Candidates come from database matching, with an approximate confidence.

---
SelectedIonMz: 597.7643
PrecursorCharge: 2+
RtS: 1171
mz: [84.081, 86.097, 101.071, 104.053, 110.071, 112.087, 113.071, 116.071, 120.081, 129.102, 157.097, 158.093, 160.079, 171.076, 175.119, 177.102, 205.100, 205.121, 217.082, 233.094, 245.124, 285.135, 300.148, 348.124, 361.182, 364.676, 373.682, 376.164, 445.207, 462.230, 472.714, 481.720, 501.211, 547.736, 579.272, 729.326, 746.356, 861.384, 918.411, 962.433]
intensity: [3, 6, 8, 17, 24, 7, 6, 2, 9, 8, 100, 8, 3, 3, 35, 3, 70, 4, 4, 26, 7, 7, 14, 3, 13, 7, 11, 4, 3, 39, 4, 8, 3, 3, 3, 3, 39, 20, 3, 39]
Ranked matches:
  TMTDFHTGER	99%
Modifications: none
Chemical formula: C49H75N15O18S
Precursor error: +0.4 ppm
Bonds covered: 7 of 9
Neutral mass: 1193.514 Da
Order not shown by the fragments: T1-M2, G8-E9
Ion assignments: [(175.119, "y1+"), (361.182, "y3+"), (462.230, "y4+"), (300.148, "y5++"), (746.356, "y6+"), (373.682, "y6++"), (861.384, "y7+"), (962.433, "y8+"), (481.720, "y8++"), (233.094, "b2+"), (158.093, "y1-NH3+"), (445.207, "y4-NH3+"), (729.326, "y6-NH3+"), (364.676, "y6-H2O++"), (472.714, "y8-H2O++"), (205.100, "a2+"), (217.082, "internal-TD"), (285.135, "internal-FH"), (348.124, "internal-MTD"), (501.211, "internal-TDFH"), (104.053, "imm(M)"), (110.071, "imm(H)"), (112.087, "imm(R-NH3)"), (120.081, "imm(F)")]

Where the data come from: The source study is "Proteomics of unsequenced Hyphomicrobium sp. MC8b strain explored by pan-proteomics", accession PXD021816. The sample derives from Hyphomicrobium sp. MC8b. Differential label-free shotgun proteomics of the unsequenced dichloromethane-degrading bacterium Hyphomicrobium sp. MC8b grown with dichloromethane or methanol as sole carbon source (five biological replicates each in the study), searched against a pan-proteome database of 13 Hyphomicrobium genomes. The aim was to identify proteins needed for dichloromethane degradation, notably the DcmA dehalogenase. Cell pellets lysed in LDS buffer with bead beating; short SDS-PAGE, single gel band in-gel trypsin digestion; nanoLC C18 90-min gradient on Q Exactive HF, Top20 data-dependent HCD, label-free quantification. Experimental condition: strain: MC8b; material: cells; medium: mineral minimal medium; time: exponential phase; genome: PRJEB40967. Digestion of the proteins employed trypsin. Data were collected on Q Exactive HF.